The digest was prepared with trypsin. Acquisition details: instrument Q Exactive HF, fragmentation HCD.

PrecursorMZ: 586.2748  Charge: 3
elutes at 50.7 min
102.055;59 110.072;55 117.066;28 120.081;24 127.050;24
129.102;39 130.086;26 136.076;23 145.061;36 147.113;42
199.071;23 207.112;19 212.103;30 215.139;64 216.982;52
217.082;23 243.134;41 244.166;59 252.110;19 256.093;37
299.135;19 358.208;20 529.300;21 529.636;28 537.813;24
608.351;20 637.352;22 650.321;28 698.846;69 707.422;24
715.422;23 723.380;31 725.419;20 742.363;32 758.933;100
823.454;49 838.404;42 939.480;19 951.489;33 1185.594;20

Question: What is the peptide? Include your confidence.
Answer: GSESPNSFLDQEYRK [high]

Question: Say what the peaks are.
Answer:
mz,ion
102.055,immonium E
117.066,a2
120.081,immonium F
127.050,b2-H2O
129.102,y1-H2O
130.086,y1-NH3
136.076,immonium Y
145.061,b2
147.113,y1
256.093,b3-H2O
299.135,int. SPN
650.321,y10 2+
698.846,y11 2+
723.380,y5
742.363,y12 2+
838.404,y6
951.489,y7
1185.594,y9

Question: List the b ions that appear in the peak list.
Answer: b2.

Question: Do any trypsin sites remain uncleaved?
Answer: The count is 1, after R14.

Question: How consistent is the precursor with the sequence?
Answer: Calc. m/z 586.2761, error -2.2 ppm.

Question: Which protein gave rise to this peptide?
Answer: Connector enhancer of kinase suppressor of ras 2 (Cnksr2, Q80YA9), residues 387 to 401.